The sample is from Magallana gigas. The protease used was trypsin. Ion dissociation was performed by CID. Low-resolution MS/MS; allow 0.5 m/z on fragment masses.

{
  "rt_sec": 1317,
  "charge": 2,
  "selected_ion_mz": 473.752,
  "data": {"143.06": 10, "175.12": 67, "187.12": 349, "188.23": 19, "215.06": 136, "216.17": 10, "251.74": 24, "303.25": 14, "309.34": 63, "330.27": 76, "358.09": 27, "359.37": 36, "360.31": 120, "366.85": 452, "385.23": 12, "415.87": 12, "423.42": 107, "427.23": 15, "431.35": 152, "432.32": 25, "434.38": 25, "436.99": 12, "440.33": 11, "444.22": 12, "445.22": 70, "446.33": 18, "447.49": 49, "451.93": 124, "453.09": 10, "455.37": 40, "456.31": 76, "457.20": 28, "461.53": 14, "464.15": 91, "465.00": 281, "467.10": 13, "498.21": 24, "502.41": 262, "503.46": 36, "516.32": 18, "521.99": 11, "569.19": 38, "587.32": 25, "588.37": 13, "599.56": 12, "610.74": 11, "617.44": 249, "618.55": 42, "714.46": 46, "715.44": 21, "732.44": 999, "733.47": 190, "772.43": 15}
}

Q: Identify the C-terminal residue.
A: Arginine, R.

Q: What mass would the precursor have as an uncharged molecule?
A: Mass (neutral) 945.489 Da, computed as (m/z − 1.00728) × 2.

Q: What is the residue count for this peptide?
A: The peptide has 9 residues.

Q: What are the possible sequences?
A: TLDDAAGKR, probability 99%

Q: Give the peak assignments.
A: 175.12: y1, 187.12: a2, 215.06: b2, 251.74: y5++, 309.34: y6++, 330.27: b3, 360.31: y3, 366.85: y7++, 423.42: y8++, 431.35: y4, 432.32: y4 iso1, 445.22: b4, 446.33: b4 iso1, 465.00: precursor-H2O++, 498.21: b5-H2O, 502.41: y5, 503.46: y5 iso1, 516.32: b5, 587.32: b6, 617.44: y6, 618.55: y6 iso1, 714.46: y7-H2O, 732.44: y7, 733.47: y7 iso1

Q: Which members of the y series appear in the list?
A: y1, y3, y4, y5, y6, y7 and y8.

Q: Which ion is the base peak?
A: What appears at m/z 732.44 is y7, namely the last 7 residues (DDAAGKR), charge 1+.